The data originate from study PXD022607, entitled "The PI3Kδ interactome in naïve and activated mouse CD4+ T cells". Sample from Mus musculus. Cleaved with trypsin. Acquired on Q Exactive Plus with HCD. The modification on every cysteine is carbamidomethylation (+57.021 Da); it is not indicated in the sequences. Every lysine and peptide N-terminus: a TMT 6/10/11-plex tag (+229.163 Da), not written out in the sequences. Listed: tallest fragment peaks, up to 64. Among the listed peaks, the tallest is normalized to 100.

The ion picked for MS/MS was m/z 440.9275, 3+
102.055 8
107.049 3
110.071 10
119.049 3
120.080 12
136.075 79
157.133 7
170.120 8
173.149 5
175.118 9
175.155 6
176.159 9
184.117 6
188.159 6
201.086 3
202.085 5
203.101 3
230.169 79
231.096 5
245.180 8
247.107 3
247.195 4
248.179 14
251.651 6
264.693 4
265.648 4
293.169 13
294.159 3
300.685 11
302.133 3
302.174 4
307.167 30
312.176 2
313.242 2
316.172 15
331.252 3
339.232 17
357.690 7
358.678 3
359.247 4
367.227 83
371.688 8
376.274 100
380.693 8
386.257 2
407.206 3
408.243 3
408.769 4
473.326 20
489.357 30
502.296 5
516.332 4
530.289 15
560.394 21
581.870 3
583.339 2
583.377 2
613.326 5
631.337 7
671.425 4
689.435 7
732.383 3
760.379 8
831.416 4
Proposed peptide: HYTEAIK selected as M+1
Certainty: fair, 80%
Not ruled out: none
What each peak is: 376.27 is y1 +K | 489.36 is y2 +I | 245.18 is y2++ | 560.39 is y3 +A | 689.44 is y4 +E | 367.23 is b1 +H | 184.12 is b1++ | 530.29 is b2 +Y | 265.65 is b2++ | 631.34 is b3 +T | 316.17 is b3++ | 760.38 is b4 +E | 380.69 is b4++ | 831.42 is b5 +A | 359.25 is y1-NH3 | 671.43 is y4-H2O | 613.33 is b3-H2O | 307.17 is b3-H2O++ | 371.69 is b4-H2O++ | 407.21 is b5-H2O++ | 339.23 is a1 | 502.30 is a2 | 732.38 is a4 | 201.09 is int(EA) | 203.10 is int(TE-CO) | 231.10 is int(TE) | 302.13 is int(TEA) | 102.06 is immonium E | 110.07 is immonium H | 136.08 is immonium Y | 230.17 is intact tag